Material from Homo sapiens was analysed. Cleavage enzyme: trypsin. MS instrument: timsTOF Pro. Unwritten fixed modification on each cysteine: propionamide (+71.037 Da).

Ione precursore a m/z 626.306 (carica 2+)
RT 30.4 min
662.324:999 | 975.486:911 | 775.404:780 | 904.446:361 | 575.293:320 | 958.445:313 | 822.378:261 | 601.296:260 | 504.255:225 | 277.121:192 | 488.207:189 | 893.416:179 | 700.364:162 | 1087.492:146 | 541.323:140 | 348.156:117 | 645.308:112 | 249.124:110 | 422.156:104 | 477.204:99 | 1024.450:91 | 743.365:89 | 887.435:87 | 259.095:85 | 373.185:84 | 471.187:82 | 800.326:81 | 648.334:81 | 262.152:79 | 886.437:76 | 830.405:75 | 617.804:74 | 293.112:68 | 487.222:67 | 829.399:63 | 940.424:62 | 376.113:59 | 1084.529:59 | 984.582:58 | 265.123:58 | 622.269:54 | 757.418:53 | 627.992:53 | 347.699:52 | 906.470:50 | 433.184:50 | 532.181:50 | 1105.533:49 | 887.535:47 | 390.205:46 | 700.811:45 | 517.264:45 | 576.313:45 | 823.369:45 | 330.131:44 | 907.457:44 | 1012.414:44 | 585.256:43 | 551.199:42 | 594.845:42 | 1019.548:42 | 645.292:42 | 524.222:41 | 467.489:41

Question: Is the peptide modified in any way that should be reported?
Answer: Nope.

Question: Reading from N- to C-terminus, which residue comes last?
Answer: Arginine (R)

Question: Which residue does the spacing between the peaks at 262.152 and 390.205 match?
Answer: The residue mass of glutamine (Q) is 128.059, which matches the gap of 128.053.

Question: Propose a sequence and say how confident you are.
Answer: FEAELSANQSR
How sure: 0.99

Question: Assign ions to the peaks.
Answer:
a2: 249.124
y2: 262.152
b2: 277.121
internal EAE: 330.131
b3: 348.156
y3-NH3: 373.185
y3: 390.205
b4: 477.204
y4-NH3: 487.222
y4: 504.255
y5: 575.293
y6-NH3: 645.292
y6: 662.324
y7: 775.404
y8-H2O: 886.437
y8-NH3: 887.435
y8: 904.446
y9-NH3: 958.445
y9: 975.486
y10-NH3: 1087.492

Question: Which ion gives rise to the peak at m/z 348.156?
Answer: Ion b3 is the peak at m/z 348.156: the first 3 residues (FEA), charge 1+.

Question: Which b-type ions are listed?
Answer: b2, b3 and b4.

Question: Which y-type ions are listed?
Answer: y2, y3, y4, y5, y6, y7, y8 and y9.